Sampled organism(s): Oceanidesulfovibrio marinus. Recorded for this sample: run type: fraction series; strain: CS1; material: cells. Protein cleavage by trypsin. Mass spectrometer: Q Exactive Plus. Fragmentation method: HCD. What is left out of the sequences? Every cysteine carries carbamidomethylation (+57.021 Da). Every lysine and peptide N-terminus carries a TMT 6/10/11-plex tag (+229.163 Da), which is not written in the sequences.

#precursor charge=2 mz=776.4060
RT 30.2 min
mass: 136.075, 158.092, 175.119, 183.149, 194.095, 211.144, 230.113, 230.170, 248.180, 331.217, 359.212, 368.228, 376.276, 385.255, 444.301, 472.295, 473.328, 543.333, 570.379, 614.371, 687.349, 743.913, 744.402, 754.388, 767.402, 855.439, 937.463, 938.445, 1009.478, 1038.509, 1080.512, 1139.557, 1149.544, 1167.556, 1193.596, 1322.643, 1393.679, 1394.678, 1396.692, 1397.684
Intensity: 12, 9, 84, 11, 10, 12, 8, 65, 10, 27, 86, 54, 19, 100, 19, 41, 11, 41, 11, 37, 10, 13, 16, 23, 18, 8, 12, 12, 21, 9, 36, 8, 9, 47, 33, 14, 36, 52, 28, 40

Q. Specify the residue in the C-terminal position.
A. Arginine, R.

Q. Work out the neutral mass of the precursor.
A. Neutral mass = 2 × (m/z − 1.00728) = 1550.797 Da.

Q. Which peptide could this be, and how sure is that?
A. EIAAYCTEPLR 99%

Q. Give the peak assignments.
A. [(175.119, "y(1)+"), (385.255, "y(3)+"), (938.445, "y(7)+"), (1009.478, "y(8)+"), (1080.512, "y(9)+"), (1193.596, "y(10)+"), (359.212, "b(1)+"), (472.295, "b(2)+"), (543.333, "b(3)+"), (614.371, "b(4)+"), (937.463, "b(6)+"), (1038.509, "b(7)+"), (1167.556, "b(8)+"), (158.092, "y(1)-NH3+"), (368.228, "y(3)-NH3+"), (1149.544, "b(8)-H2O+"), (331.217, "a(1)+"), (444.301, "a(2)+"), (1139.557, "a(8)+"), (767.402, "precursor-H2O++"), (183.149, "internal PL-CO"), (211.144, "internal PL"), (136.075, "Imm-Y"), (230.170, "tag ion")]

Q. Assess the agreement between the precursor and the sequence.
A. The calculated value is m/z 776.4056, and the resulting error is +0.6 ppm.

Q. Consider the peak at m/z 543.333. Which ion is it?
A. It is b(3)+ at m/z 543.333: the first 3 residues (EIA), charge 1+.

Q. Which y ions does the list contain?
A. y1, y3, y7, y8, y9 and y10.

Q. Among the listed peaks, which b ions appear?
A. b1, b2, b3, b4, b6, b7 and b8.